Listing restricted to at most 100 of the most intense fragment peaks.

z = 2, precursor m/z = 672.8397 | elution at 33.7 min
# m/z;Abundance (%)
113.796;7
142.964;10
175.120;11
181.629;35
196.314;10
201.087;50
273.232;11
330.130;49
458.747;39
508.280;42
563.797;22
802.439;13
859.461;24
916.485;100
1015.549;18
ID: AEEVGGGDKEVVR - 0.99
Calculated monoisotopic mass: 1343.6681 Da
Backbone bonds with an ion: 6 of 12
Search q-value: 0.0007
Protein: Magnesium protoporphyrin IX methyltransferase, chloroplastic (CHLM, Q9SW18)
Taxon: Arabidopsis thaliana
Specificity: one end was not made by the enzyme
Residues the ladder does not order: A1-E2, G7-V12
Explained peaks:
175.120	y1
201.087	b2
330.130	b3
458.747	y9^2
508.280	y10^2
563.797	y11-H2O^2
802.439	y7
859.461	y8
916.485	y9
1015.549	y10

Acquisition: Sample from Arabidopsis thaliana. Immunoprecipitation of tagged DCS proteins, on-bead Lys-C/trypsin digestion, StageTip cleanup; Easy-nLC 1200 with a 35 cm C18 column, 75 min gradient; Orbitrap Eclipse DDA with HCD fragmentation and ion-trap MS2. Recorded for this sample: genotype: DCS2 overexpression (YFP tag); treatment: immunoprecipitation bait DCS2 (YFP tag). Enzyme used for proteolysis: trypsin. The peptide ions were fragmented by HCD.